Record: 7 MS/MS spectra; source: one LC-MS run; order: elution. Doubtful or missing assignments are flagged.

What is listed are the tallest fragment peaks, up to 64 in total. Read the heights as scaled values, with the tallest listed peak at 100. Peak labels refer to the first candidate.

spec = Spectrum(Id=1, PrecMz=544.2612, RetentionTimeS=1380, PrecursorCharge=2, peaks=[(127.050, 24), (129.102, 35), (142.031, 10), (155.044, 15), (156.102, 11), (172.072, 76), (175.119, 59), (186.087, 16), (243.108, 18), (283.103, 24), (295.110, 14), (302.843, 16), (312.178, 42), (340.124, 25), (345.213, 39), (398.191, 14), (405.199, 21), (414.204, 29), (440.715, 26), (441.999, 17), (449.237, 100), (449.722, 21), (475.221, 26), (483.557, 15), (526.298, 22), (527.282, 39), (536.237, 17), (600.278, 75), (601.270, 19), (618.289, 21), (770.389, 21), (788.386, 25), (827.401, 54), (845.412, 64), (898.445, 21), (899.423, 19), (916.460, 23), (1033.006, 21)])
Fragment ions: no ion series assigned
Leading candidate: no confident match

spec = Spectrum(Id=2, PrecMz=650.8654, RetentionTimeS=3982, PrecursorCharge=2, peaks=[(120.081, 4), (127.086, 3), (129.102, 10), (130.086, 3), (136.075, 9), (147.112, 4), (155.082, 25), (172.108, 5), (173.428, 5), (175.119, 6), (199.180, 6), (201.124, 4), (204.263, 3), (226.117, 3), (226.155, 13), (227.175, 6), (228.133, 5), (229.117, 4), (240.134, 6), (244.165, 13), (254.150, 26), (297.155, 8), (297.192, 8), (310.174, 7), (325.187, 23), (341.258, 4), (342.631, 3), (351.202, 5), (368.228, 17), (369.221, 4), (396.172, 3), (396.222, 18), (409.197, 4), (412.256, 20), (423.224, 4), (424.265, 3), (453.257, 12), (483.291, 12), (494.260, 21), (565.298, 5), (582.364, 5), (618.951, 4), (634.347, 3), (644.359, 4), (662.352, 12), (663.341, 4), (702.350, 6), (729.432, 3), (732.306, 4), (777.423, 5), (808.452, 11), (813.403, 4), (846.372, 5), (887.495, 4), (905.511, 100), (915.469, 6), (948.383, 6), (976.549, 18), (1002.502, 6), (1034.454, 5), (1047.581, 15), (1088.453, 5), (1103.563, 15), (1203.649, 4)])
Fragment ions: no ion series assigned
Leading candidate: no reliable match

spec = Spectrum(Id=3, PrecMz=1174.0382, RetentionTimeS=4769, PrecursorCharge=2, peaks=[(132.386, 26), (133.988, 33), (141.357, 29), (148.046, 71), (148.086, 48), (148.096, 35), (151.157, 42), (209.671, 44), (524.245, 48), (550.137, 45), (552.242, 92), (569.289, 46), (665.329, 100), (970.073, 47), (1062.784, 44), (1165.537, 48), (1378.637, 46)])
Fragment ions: no ion series assigned
Leading candidate: unidentified

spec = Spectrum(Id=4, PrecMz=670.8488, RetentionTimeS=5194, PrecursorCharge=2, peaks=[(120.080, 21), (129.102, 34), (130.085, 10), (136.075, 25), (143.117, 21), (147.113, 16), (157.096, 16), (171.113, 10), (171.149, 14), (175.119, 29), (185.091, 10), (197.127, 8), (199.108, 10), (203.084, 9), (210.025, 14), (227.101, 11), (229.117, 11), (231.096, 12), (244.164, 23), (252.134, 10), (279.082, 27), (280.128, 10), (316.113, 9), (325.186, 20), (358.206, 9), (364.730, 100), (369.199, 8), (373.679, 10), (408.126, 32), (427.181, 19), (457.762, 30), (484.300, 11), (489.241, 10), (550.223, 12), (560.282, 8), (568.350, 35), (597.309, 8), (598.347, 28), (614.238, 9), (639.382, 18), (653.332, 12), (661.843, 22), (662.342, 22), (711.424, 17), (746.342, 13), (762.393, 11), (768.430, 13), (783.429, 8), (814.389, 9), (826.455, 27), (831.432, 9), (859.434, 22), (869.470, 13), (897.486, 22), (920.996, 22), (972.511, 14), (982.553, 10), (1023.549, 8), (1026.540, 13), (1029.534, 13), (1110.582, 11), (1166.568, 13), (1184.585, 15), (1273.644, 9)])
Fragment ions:
y1 +R	175.119
y5	489.241
y6 +A	560.282
y9 +EAV	859.434
y12 +PLD	1184.585
b12	1166.568
parent-18^2	661.843
parent-17^2	662.342
Leading candidate: RPLDEAVAGAEGR, medium, 65%

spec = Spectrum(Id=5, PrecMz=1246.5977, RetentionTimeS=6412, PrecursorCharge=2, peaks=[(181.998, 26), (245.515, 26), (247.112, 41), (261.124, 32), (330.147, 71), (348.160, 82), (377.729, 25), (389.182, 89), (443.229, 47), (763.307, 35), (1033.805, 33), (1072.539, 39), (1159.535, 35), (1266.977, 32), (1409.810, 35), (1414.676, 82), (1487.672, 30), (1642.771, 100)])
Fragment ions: no ion series assigned
Leading candidate: none found

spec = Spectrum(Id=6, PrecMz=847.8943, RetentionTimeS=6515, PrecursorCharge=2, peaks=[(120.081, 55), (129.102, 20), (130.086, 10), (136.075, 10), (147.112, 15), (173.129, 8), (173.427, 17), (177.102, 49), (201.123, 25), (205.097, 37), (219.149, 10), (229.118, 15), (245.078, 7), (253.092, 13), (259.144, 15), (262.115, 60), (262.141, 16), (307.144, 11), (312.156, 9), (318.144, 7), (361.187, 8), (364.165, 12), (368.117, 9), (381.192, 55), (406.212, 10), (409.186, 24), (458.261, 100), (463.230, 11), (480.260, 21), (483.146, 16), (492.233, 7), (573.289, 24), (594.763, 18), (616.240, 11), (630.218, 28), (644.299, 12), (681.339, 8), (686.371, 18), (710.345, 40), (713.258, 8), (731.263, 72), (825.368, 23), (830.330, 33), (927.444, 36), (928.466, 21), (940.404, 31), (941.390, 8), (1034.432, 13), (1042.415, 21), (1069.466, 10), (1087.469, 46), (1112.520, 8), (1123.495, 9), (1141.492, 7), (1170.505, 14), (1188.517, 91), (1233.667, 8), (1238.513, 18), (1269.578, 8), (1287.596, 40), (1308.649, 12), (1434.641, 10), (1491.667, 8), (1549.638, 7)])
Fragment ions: no ion series assigned
Leading candidate: no reliable match

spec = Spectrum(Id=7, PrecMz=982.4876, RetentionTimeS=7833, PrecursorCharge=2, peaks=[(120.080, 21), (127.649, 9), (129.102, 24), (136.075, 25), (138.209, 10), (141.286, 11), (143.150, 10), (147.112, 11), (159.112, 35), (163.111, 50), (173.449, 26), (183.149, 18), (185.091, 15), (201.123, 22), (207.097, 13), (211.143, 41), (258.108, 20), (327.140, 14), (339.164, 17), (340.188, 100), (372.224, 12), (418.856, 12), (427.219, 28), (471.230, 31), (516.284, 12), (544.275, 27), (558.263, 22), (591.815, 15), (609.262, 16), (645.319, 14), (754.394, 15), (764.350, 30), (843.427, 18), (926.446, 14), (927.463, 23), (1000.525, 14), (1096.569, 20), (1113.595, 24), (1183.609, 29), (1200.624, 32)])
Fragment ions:
y2 +ST	207.097
y7	764.350
b2 +QE	258.108
b10	1113.595
b11 +S	1200.624
b10-17	1096.569
b11-17	1183.609
b11-18^2	591.815
internal PLE	340.188
internal SPLE	427.219
internal PLEM	471.230
internal PEAFV	544.275
internal PLEMS	558.263
F immonium	120.080
Leading candidate: QEAKPEAFVLSPLEMSST, fairly high, 90%
Elemental formula: C86H138N20O30S
Mass error: -0.1 ppm

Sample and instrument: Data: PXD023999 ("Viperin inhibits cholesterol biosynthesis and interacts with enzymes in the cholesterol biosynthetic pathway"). Species: Homo sapiens. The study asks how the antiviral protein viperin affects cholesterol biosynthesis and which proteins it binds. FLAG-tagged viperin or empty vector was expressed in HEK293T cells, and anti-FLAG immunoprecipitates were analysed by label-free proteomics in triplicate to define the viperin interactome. Sample conditions: strain: HEK293T; material: cells; genotype: 3x-FLAG-viperin overexpression; treatment: anti-FLAG pull-down; extract: anti-FLAG immunoprecipitation. Digest: trypsin. The instrument in this experiment was Orbitrap Fusion; ions were fragmented by HCD.